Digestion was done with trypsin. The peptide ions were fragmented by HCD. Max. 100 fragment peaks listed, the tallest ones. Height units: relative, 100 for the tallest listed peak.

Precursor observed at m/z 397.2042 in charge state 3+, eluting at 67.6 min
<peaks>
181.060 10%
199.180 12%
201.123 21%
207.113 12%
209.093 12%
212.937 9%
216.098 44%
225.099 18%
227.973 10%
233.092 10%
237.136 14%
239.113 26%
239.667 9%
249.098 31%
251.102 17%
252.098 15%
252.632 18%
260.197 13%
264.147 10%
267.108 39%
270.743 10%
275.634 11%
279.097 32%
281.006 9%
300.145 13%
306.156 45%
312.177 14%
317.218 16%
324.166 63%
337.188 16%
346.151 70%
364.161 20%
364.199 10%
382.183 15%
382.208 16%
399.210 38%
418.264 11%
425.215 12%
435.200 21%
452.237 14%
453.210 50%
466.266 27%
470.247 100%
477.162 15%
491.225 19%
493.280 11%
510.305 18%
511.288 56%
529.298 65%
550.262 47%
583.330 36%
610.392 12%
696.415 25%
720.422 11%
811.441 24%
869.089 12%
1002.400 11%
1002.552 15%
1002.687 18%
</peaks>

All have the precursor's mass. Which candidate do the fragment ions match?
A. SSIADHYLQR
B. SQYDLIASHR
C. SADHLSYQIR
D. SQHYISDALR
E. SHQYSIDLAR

SQYDLIASHR, labeled B. b and y ions matched: 0 for A, 7 for B, 0 for C, 1 for D and 1 for E.

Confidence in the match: 99%
Identified fragments:
y2 +HR	312.18
y3 +S	399.21
y4 +A	470.25
y5 +I	583.33
y6 +L	696.42
y7 +D	811.44
b2 +SQ	216.10
y3-NH3	382.18
y4-H2O	452.24
b4-NH3	477.16